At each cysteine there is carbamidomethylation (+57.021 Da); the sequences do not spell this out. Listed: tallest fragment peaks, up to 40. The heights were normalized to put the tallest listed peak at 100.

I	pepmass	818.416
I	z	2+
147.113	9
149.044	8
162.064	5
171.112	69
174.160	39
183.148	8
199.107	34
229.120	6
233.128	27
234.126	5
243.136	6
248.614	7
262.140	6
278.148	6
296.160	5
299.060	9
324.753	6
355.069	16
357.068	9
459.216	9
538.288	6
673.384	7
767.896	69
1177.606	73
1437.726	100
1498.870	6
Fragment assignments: 147.113: y1, 171.112: a2, 199.107: b2, 229.120: internal LD, 262.140: y2, 278.148: b3-18, 296.160: b3, 538.288: y4, 767.896: y13^2, 1177.606: y10, 1437.726: y12
Interpretation: TPPYPTQIAEYLDK, 0.99
Theoretical neutral mass: 1634.8192 Da
Precursor neutral mass: 1634.817 Da

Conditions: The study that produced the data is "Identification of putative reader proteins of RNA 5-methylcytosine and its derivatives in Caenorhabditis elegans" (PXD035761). In terms of species, the sample is from Caenorhabditis elegans. RNA pulldown study to find proteins that read 5-methylcytosine (m5C) and its oxidised derivatives (hm5C, hm5Cm, f5C) in C. elegans. Biotinylated RNA baits carrying modified cytosines in single-strand, double-strand and loop contexts were incubated with whole-worm lysates from gravid adults, with beads-only and unmodified-C baits as controls, in biological triplicate. Whole-worm lysate pulldown with biotinylated modified RNA baits; TCEP reduction, iodoacetamide alkylation, Lys-C/trypsin digestion, C18 desalting; nano RP-LC (50 cm EASY-Spray C18, 4 h gradient) on Q Exactive, DDA top-15 HCD; MaxQuant, iBAQ. Experimental condition: material: whole worm lysate, RNA bait pulldown; time: gravid adult; medium: NGM plates with E. coli HB101. Protease: trypsin. The mass spectrometer was Q Exactive. Where isotope peaks gave a fragment's charge, it was converted to its singly charged m/z.